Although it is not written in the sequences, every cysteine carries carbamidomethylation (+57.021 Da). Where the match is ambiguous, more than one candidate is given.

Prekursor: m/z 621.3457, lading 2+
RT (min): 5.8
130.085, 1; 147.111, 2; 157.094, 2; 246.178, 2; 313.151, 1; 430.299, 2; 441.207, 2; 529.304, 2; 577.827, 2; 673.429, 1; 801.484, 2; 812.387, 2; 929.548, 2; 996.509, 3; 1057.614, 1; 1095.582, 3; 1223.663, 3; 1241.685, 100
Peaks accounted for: y1-NH3 130.085, y1 147.111, a2 157.094, y2 246.178, b3 313.151, y4 430.299, b4 441.207, y9++ 529.304, y10++ 577.827, y6 673.429, y7 801.484, b7 812.387, y8 929.548, b9 996.509, y9 1057.614, b10 1095.582, prec 1241.685
Call: SPQQQKDALVK
Certainty: 0.99
Molecular formula: C53H92N16O18 | Precursor mass error: -0.6 ppm | Matched intensity: 98% | Backbone bonds with an ion: 8 of 10 | Order taken from the database: K6-D7, A8-L9

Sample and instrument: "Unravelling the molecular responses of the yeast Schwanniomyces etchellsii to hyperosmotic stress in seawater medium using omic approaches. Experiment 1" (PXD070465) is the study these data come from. Proteolytic enzyme: trypsin. Which instrument? TripleTOF 6600+.